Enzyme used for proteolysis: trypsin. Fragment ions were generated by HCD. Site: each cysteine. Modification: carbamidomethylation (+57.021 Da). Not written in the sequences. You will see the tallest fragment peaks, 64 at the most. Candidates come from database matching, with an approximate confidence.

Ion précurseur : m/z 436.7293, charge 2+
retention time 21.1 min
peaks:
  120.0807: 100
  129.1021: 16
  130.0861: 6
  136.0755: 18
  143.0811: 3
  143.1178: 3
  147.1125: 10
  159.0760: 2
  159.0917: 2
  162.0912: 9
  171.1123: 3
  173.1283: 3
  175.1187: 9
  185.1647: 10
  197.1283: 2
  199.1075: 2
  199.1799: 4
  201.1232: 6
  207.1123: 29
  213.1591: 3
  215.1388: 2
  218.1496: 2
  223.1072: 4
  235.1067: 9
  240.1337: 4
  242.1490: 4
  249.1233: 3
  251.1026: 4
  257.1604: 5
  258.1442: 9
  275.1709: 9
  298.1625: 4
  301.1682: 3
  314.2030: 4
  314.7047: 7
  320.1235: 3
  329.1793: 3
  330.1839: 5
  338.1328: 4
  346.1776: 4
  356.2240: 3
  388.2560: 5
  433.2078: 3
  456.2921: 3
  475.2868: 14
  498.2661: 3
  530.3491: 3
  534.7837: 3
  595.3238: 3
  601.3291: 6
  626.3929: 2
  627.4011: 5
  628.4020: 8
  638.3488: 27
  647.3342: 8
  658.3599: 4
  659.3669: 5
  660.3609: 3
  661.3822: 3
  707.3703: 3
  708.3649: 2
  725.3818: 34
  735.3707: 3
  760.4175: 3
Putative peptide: FSYSLQK, leaning; alternatively FSYSIQK, doubtful
Mass alone cannot separate the I and L versions.
Precursor neutral mass: 871.444 Da
Annotation, assuming the first: 147.1125 y1 +K; 275.1709 y2 +Q; 388.2560 y3 +L; 475.2868 y4 +S; 638.3488 y5 +Y; 725.3818 y6 +S; 235.1067 b2 +FS; 129.1021 y1-H2O; 130.0861 y1-NH3; 257.1604 y2-H2O; 258.1442 y2-NH3; 707.3703 y6-H2O; 207.1123 a2; 173.1283 int SL-CO; 201.1232 int SL; 223.1072 int SY-CO; 242.1490 int LQ; 251.1026 int SY; 320.1235 int SYS-H2O; 329.1793 int SLQ; 338.1328 int SYS; 120.0807 imm. F; 136.0755 imm. Y